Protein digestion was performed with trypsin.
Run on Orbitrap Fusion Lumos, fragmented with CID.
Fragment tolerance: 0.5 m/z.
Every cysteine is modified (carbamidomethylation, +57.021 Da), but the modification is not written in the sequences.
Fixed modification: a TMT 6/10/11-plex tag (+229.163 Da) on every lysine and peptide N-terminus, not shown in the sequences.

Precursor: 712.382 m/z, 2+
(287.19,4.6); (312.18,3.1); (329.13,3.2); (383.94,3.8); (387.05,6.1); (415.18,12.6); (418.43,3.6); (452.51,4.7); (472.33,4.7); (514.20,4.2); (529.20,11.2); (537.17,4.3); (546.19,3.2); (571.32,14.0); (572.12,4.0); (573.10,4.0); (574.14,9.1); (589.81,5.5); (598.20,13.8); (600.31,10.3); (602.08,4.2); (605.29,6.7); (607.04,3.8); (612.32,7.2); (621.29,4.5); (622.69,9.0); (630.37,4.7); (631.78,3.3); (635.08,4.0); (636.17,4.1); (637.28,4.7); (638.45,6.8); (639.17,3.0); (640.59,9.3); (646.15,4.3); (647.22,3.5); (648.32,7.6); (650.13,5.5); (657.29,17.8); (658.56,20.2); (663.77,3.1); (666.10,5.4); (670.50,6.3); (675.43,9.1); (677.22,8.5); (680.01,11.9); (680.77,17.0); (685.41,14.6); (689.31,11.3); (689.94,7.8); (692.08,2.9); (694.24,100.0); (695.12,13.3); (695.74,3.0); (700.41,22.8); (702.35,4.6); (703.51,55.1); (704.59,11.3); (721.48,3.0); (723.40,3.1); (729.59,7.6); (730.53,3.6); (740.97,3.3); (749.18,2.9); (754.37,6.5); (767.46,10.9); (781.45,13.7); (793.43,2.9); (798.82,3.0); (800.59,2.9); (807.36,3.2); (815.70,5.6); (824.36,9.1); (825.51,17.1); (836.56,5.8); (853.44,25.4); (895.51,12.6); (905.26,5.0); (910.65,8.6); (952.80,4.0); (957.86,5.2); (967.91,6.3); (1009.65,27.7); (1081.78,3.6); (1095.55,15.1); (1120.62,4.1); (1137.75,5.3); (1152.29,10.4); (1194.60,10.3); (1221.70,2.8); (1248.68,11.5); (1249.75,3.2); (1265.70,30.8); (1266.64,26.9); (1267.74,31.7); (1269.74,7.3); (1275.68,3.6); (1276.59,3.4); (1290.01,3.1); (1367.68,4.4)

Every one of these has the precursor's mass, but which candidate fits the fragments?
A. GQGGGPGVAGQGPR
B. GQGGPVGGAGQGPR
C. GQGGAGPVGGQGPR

Option C.

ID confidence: 99%
Annotated peaks: 287.19 = b1+, 312.18 = y3-NH3+, 329.13 = y3+, 415.18 = b2+, 472.33 = b3+, 514.20 = y5+, 529.20 = b4+, 571.32 = y6+, 572.12 = y6+ isotope, 600.31 = b5+, 657.29 = b6+, 703.51 = parent-H2O++, 754.37 = b7+, 767.46 = y8+, 807.36 = y9-NH3+, 824.36 = y9+, 853.44 = b8+, 895.51 = y10+, 1095.55 = b11+, 1120.62 = y13-NH3+